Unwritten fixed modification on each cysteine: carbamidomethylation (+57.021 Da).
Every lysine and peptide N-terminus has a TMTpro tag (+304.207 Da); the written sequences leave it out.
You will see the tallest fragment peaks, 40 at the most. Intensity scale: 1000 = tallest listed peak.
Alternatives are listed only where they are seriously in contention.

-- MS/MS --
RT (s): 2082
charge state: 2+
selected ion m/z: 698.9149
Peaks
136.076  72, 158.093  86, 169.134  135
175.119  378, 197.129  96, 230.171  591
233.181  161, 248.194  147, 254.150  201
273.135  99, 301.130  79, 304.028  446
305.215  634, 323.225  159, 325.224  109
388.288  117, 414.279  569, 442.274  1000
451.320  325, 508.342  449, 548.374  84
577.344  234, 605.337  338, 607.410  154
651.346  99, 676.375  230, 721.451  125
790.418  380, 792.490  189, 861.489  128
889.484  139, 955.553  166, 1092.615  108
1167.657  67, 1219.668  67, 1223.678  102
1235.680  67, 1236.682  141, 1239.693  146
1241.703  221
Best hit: HYANVGK 0.99
PTMs: only the fixed ones
Elemental formula: C51[13C]14H103N13[15N]4O16
Theoretical neutral mass: 1395.8120 Da
Explained intensity: 57%
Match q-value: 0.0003
Residues the ladder does not order: none
Peak identities: 451.320 [y1], 508.342 [y2], 607.410 [y3], 721.451 [y4], 792.490 [y5], 955.553 [y6], 442.274 [b1], 605.337 [b2], 676.375 [b3], 790.418 [b4], 889.484 [b5], 414.279 [a1], 577.344 [a2], 861.489 [a5], 136.076 [imm(Y)], 305.215 [whole tag]

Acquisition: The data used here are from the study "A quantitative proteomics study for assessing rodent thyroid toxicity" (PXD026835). Material from Rattus norvegicus was analysed. Tissue lysed in RIPA buffer with inhibitors; SP3 digestion with trypsin; TMTpro 16-plex labelling; two fractions; nano-LC (UltiMate 3000, NanoMate ESI) on Q Exactive HF, top-15 data-dependent acquisition. Sample conditions: strain: Wistar (RjHan:WI), male; material: liver; fraction: 1. The digesting enzyme was trypsin. For these measurements the instrument was Q Exactive HF and fragmentation was done by HCD.